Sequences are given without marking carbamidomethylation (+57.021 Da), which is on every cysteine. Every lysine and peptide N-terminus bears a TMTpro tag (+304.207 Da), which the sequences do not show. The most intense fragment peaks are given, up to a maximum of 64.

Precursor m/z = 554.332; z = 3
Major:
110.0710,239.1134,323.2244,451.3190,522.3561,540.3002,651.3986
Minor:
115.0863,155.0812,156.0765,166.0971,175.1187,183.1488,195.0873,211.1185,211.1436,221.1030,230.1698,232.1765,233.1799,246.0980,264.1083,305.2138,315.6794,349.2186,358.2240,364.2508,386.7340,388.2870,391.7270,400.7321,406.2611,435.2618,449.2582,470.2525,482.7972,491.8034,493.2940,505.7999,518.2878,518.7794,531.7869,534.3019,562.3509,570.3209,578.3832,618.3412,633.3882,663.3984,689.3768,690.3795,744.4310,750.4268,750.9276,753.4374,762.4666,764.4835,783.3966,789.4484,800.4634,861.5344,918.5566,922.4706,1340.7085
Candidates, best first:
1. HTSLGPLEAK, probability 99%
Chemical formula: C62[13C]14H127N15[15N]4O21; Backbone bonds with an ion: 7 of 9; Source protein: Complement component C8 alpha chain (C8A, P07357); Position in protein: 470-479; Organism: Homo sapiens; Neutral mass: 1659.974 Da; Order taken from the database: H1-S3
Fragment assignments: 110.07: imm H | 522.36: y2 | 451.32: y1 | 651.40: y3 | 861.53: y5 | 918.56: y6 | 400.73: b5^2 | 764.48: y4 | 305.21: tag ion | 183.15: int. PL-CO | 391.73: b5-H2O^2 | 800.46: b5 | 633.39: y3-H2O | 155.08: int. GP | 315.68: b3^2 | 570.32: b8^2 | 211.14: int. PL | 449.26: b6^2 | 505.80: b7^2

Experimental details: The analysed material came from Homo sapiens. The protease here was trypsin. Spectra from Orbitrap Exploris 480, fragmentation method HCD.